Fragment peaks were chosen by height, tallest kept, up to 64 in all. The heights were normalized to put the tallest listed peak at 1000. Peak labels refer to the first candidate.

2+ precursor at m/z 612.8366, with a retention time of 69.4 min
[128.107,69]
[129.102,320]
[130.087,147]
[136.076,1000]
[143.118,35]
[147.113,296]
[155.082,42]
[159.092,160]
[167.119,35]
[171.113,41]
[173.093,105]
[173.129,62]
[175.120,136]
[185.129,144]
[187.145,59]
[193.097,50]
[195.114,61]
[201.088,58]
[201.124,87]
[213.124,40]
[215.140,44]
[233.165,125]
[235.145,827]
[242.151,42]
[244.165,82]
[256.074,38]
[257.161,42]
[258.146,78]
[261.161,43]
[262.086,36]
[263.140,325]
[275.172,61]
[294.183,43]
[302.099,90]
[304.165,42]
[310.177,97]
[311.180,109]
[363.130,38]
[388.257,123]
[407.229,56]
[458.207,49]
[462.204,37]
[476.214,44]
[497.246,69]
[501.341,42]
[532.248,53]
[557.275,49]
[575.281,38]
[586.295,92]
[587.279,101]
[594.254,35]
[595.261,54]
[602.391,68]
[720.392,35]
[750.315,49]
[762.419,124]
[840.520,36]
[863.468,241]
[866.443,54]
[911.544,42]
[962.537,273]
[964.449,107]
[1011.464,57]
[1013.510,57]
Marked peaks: 147.113: y1 | 275.172: y2 | 388.257: y3 | 501.341: y4 | 602.391: y5 | 762.419: y6 | 863.468: y7 | 962.537: y8 | 263.140: b2 | 129.102: y1-H2O | 130.087: y1-NH3 | 257.161: y2-H2O | 258.146: y2-NH3 | 235.145: a2 | 173.129: internal-VT-CO | 187.145: internal-TI-CO | 201.124: internal-VT | 215.140: internal-TI | 242.151: internal-LQ | 262.086: internal-TC[+57.0215] | 462.204: internal-VTC[+57.0215]T | 136.076: Y immonium
Possible sequences: {"YVVTC[+57.0215]TILQK": "99%"}
Molecular formula: C55H93N13O16S
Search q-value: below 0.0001
Neutral mass: 1223.659 Da
Order taken from the database: Y1-V2

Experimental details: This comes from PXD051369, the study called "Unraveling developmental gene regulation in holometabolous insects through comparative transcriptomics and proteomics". The sample is from Bombyx mori. Experimental condition: material: whole animal; time: pupa, day 3 post-pupation; stage: pupa. The proteins were cleaved with trypsin. Instrument: Orbitrap Exploris 480 (fragmentation by HCD).